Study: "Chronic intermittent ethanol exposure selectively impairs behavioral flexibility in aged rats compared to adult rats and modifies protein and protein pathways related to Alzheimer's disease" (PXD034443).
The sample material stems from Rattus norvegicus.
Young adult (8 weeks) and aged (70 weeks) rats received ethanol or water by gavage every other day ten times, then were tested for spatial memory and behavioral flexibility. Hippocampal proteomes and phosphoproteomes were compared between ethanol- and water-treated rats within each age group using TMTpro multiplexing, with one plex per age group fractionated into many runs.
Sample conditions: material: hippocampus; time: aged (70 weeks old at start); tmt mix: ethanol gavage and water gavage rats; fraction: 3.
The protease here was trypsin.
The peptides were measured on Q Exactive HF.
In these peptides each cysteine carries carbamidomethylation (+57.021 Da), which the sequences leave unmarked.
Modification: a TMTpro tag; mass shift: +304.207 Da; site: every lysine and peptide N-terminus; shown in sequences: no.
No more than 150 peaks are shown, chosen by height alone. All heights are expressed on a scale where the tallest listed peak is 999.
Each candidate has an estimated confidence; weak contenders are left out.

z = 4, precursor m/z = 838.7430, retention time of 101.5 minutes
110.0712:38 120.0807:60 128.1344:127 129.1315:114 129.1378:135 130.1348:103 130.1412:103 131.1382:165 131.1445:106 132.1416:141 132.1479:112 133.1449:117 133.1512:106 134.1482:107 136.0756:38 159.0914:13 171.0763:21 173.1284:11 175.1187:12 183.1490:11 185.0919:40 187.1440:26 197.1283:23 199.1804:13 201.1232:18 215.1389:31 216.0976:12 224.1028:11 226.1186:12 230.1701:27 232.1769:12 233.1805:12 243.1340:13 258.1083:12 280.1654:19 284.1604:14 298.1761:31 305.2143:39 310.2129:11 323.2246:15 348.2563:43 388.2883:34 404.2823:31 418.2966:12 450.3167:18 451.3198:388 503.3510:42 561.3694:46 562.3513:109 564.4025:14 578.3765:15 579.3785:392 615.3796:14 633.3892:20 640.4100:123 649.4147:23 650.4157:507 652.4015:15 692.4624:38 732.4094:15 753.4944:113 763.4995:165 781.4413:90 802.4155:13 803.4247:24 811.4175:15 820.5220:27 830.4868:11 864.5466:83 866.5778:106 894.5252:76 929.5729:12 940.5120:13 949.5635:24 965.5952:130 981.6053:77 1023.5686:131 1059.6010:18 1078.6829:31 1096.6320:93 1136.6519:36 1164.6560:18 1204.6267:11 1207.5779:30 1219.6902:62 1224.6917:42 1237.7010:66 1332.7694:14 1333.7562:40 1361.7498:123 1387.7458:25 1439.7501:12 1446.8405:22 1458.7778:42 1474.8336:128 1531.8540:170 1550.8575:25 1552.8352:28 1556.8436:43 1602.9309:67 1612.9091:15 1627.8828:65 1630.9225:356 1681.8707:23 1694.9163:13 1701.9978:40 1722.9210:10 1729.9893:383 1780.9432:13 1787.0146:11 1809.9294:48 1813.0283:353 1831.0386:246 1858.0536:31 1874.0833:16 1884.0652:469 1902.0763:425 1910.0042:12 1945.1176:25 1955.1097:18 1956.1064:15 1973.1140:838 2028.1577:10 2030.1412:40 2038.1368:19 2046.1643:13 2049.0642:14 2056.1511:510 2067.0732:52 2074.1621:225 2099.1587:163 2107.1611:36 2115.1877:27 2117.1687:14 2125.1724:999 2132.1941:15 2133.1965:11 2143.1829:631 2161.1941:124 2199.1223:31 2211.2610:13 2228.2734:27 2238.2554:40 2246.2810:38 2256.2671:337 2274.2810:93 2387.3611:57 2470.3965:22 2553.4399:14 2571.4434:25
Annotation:
  451.3198 y1
  579.3785 y2
  650.4157 y3
  763.4995 y4
  864.5466 y5
  965.5952 y6
  1078.6829 y7
  404.2823 b1
  503.3510 b2
  640.4100 b3
  753.4944 b4
  866.5778 b5
  981.6053 b6
  1096.6320 b7
  1224.6917 b8
  1361.7498 b9
  1474.8336 b10
  1531.8540 b11
  1630.9225 b12
  1729.9893 b13
  1831.0386 b14
  1902.0763 b15
  1973.1140 b16
  2074.1621 b17
  2161.1941 b18
  2274.2810 b19
  2387.3611 b20
  561.3694 y2-18
  562.3513 y2-17
  633.3892 y3-17
  1612.9091 b12-18
  1813.0283 b14-18
  1884.0652 b15-18
  1955.1097 b16-18
  2056.1511 b17-18
  2143.1829 b18-18
  2256.2671 b19-18
  2470.3965 b21-18
  2571.4434 b22-18
  1333.7562 a9
  1446.8405 a10
  1602.9309 a12
  1701.9978 a13
  1874.0833 a15
  1945.1176 a16
  2046.1643 a17
  2133.1965 a18
  2246.2810 a19
  173.1284 VT-28 internal
  187.1440 IT-28 internal
  197.1283 IT-18 internal
  201.1232 VT internal
  215.1389 IT internal
  110.0712 immonium H
  305.2143 tag ion
  128.1344 reporter ion
  129.1315 reporter ion
  129.1378 reporter ion
  130.1348 reporter ion
  130.1412 reporter ion
  131.1382 reporter ion
  131.1445 reporter ion
  132.1416 reporter ion
  132.1479 reporter ion
  133.1449 reporter ion
  133.1512 reporter ion
  134.1482 reporter ion
  1956.1064 b16-18+i
Peptide call: VVHLLN(deam)DQHLGVVTAATSLITTLAQK
Confidence in the match: 99%
Modifications: deamidation on N6
Elemental formula: C138[13C]14H257N35[15N]4O44
Theoretical neutral mass: 3350.9423 Da
Mass error: +0.2 ppm
Explained intensity: 75%
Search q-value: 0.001
Protein: AP-2 complex subunit alpha-2 (Ap2a2, P18484)
Residues: 192-217
Protein's organism: Rattus norvegicus
Neutral mass: 3350.943 Da
Order not fixed by the main ion series: none